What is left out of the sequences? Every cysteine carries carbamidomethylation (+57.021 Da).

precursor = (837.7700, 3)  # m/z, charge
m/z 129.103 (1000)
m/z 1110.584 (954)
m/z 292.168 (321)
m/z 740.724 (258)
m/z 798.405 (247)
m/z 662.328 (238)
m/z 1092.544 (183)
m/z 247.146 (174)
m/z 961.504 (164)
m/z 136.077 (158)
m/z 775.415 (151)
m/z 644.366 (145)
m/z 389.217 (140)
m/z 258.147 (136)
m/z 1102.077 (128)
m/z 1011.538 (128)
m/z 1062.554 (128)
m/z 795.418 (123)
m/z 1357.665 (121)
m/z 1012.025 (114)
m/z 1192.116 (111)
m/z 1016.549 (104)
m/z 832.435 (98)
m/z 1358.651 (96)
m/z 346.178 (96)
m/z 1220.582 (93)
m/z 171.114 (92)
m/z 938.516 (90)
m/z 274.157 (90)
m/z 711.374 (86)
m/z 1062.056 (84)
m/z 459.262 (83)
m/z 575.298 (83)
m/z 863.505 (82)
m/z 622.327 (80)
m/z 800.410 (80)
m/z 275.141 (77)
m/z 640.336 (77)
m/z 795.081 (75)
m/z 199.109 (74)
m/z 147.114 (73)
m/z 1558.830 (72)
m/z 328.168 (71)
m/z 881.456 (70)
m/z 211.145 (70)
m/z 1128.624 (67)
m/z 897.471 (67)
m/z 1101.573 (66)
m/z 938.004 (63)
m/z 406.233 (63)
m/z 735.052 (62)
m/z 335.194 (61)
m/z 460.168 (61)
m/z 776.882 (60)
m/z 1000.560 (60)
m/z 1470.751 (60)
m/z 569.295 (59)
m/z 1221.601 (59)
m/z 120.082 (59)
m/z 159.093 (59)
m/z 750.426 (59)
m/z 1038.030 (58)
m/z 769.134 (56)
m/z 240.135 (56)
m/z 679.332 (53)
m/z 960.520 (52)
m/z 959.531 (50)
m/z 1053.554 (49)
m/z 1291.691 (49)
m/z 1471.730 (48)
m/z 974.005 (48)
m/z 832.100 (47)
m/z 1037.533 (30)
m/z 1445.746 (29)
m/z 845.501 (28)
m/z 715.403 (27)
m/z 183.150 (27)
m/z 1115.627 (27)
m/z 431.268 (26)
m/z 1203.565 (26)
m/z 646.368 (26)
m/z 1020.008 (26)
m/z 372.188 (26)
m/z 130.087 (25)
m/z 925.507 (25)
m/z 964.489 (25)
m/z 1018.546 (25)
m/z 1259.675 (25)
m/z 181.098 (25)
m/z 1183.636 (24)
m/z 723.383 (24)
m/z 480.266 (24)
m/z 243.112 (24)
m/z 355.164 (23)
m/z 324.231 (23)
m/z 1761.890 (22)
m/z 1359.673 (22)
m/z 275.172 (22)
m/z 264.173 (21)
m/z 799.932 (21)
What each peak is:
ion	m/z
y1	147.114
y2	275.172
y3	389.217
y4	575.298
y5	662.328
y6	775.415
y7	961.504
y8	1092.544
y9	1220.582
y10	1357.665
y10²⁺	679.332
y11	1470.751
y12²⁺	799.932
y19²⁺	1192.116
y19³⁺	795.081
b11	1291.691
b11²⁺	646.368
b15²⁺	925.507
b17²⁺	1062.056
y1-H2O	129.103
y1-NH3	130.087
y2-NH3	258.147
y3-NH3	372.188
y9-NH3	1203.565
b2-NH3	240.135
b17-NH3²⁺	1053.554
p-NH3³⁺	832.100
immonium W	159.093
y19³⁺ M+1	795.418
p-NH3³⁺ M+1	832.435
b17²⁺ M+1	1062.554
Best match: QKLVEGQ[+0.9840]EKLHQMWLSWNQK (0.65); Q[+0.9840]KLVEGQEKLHQMWLSWNQK (0.30)
Positional isomers that this scan does not fully resolve.
Protein: Perilipin-3 (PLIN3, O60664) | Protein's organism: Homo sapiens | Observed mass: 2510.288 Da

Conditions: Organism of origin: Homo sapiens. Dissociation method: HCD.